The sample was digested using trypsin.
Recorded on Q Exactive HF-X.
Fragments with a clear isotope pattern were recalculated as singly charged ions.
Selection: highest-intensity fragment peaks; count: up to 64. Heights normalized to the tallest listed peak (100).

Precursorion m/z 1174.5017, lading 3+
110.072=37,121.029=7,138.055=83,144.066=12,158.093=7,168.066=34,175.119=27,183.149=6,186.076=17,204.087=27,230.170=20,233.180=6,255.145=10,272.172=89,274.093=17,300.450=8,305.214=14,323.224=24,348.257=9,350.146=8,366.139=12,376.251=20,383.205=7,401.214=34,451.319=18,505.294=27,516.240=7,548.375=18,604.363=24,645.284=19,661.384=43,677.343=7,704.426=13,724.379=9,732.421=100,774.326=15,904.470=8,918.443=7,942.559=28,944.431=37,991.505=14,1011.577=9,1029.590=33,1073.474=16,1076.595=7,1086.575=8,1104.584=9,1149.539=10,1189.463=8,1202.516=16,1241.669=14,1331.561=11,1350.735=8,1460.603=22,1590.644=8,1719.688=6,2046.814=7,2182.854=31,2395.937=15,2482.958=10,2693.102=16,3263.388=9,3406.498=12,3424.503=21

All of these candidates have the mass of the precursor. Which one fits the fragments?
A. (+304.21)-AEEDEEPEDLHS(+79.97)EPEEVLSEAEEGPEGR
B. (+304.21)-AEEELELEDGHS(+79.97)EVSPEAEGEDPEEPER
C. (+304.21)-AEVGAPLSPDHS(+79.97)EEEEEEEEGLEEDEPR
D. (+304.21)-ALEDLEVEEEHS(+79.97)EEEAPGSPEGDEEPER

C. Matched b and y ions per candidate: 3 for A, 4 for B, 19 for C and 4 for D.

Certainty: 99%
Labelled peaks: H immonium 110.072, y1-NH3 158.093, y1 175.119, y2-NH3 255.145, y2 272.172, whole tag 305.214, a1 348.257, int. PDH 350.146, b1 376.251, y3-H2O 383.205, y3 401.214, b2 505.294, y4 516.240, b3 604.363, y5 645.284, b4 661.384, a5 704.426, b12-H3PO4++ 724.379, b5 732.421, y6 774.326, b7 942.559, y8 944.431, b8-H2O 1011.577, b8 1029.590, y9 1073.474, y10 1202.516, b10 1241.669, y11 1331.561, y12 1460.603, y18-H3PO4 2182.854